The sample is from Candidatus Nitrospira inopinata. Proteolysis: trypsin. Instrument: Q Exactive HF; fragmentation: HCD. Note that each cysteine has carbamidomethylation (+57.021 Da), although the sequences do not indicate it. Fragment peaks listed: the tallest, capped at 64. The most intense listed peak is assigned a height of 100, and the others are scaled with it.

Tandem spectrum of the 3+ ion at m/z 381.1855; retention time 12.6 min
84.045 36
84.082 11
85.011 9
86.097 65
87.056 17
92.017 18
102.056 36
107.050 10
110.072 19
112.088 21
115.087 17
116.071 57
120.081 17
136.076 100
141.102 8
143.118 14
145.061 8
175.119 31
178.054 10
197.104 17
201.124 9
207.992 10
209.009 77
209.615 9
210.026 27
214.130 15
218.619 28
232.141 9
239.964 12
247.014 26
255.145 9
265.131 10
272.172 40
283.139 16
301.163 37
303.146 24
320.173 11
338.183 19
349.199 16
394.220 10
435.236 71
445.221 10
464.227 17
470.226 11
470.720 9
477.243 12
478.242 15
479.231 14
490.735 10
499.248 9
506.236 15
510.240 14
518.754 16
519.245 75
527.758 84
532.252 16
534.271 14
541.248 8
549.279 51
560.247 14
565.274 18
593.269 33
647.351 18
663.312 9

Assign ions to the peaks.
116.07 y1 | 272.17 y2 | 435.24 y3 | 549.28 y4 | 499.25 y7 2+ | 527.76 y8 2+ | 145.06 b2 | 301.16 b3 | 464.23 b4 | 593.27 b5 | 255.15 y2-NH3 | 532.25 y4-NH3 | 490.74 y7-NH3 2+ | 518.75 y8-H2O 2+ | 519.25 y8-NH3 2+ | 565.27 a5 | 214.13 int. GR | 320.17 int. RY | 506.24 int. GRYE | 84.05 immonium E-H2O | 87.06 immonium N | 102.06 immonium E | 112.09 immonium R-NH3 | 136.08 immonium Y

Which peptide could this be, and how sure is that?
SGRYENYRP - 99%

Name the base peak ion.
m/z 136.076 represents immonium Y, namely the immonium ion of tyrosine.

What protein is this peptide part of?
Nitrite oxidoreductase, alpha subunit (nxrA, A0A0S4KRS1), residues 821 to 829.